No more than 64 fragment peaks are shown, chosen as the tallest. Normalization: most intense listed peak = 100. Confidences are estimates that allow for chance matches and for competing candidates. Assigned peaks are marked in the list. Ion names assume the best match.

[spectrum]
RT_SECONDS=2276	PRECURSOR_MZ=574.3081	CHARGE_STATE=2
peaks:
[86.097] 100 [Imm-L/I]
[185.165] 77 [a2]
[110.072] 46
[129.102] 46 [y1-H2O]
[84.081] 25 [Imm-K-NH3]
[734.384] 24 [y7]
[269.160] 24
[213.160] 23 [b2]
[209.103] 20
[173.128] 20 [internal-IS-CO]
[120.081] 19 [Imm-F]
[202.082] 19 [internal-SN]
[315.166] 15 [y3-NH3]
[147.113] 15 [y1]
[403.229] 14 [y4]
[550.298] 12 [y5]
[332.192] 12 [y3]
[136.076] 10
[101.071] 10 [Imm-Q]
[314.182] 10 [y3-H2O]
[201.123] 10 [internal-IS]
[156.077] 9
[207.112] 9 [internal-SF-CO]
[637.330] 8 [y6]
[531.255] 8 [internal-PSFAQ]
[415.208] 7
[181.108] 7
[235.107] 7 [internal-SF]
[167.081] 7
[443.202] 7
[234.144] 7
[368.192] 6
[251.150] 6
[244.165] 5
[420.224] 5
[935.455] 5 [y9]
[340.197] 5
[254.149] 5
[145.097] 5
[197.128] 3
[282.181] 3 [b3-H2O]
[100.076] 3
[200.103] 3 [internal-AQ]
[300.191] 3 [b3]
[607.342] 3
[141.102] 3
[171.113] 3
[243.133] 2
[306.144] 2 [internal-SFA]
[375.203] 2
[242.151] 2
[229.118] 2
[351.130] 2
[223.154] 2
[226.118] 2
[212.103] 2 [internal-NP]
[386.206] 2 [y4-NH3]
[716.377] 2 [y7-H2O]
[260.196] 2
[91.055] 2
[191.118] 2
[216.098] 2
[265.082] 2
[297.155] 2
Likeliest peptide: VISNPSFAQGK
Probability correct: 0.99
PTMs: none
Elemental formula: C51H82N14O16
Precursor error: -1.5 ppm
Cleavages seen: 8 of 10
From protein: Deoxyribonuclease Tat-D (YBL055C, P34220)
Position in protein: 151-161
Observed mass: 1146.602 Da

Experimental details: Species of origin: Saccharomyces cerevisiae. Experimental condition: medium: YPD. Protease: trypsin. The instrument was Q Exactive HF.